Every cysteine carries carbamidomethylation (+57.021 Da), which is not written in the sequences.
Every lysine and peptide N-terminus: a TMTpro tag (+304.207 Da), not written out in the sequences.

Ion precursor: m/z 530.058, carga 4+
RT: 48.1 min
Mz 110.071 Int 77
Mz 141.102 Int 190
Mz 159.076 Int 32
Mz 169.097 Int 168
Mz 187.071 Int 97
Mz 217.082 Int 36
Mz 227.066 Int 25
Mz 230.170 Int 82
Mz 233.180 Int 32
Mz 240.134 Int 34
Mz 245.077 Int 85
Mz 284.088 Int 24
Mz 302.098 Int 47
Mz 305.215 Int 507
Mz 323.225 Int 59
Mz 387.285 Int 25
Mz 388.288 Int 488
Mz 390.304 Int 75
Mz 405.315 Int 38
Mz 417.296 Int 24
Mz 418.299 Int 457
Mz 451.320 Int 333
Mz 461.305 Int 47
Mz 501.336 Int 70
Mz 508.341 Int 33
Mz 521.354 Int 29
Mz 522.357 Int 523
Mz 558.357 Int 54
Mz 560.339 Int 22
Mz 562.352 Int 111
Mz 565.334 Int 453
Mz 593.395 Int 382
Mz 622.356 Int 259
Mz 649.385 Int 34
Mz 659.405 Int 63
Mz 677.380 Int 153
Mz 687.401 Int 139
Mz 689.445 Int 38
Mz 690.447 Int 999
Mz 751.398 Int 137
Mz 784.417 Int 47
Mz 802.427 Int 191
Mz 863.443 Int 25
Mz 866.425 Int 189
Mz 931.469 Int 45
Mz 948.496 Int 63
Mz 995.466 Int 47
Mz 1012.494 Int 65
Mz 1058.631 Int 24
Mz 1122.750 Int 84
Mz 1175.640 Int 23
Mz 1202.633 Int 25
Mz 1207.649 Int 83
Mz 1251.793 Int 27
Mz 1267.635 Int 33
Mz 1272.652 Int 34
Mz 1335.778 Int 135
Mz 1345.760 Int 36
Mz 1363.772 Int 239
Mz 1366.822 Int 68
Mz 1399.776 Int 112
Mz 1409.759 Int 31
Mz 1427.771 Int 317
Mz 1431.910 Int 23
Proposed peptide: LM[Oxidation]GEDEKPAAK
Reliability: 99%
Explained intensity: 81%
Bond coverage: 10 of 10
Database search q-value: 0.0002
From protein: Prefoldin subunit 2 (Pfdn2, B0BN18)
Taxon: Rattus norvegicus
Precursor neutral mass: 2116.203 Da
Residues whose order the peaks leave open: none
Ion assignments: y(4) at 690.447; y(2) at 522.357; intact tag at 305.215; b(1) at 418.299; b(2) at 565.334; y(3) at 593.395; y(1) at 451.320; b(7) at 1427.771; b(3) at 622.356; b(7)-CH4SO at 1363.772; b(5)-CH4SO at 802.427; int(PA-CO) at 141.102; b(5) at 866.425; int(PA) at 169.097; int(DEK) at 677.380; b(4)-CH4SO at 687.401; b(4) at 751.398; a(7) at 1399.776; int(EK) at 562.352; int(GE) at 187.071; int(ED) at 245.077; y(5) at 1122.750; a(1) at 390.304; b(2)-CH4SO at 501.336; y(7) at 1366.822; int(EKP) at 659.405; b(3)-CH4SO at 558.357; b(6) at 995.466; int(GED) at 302.098; b(6)-CH4SO at 931.469; int(ED-CO) at 217.082; int(PAA) at 240.134; int(GE-CO) at 159.076; b(7)-H2O at 1409.759; y(6) at 1251.793; int(ED-H2O) at 227.066; int(GED-H2O) at 284.088

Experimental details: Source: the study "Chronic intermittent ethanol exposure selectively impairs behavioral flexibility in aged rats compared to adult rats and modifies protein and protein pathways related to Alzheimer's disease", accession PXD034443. The biological source of the sample is Rattus norvegicus. Experimental condition: material: hippocampus; time: young adult (8 weeks old at start); tmt mix: ethanol gavage and water gavage rats; fraction: 2. The proteins were cleaved with trypsin. Which instrument? Q Exactive HF.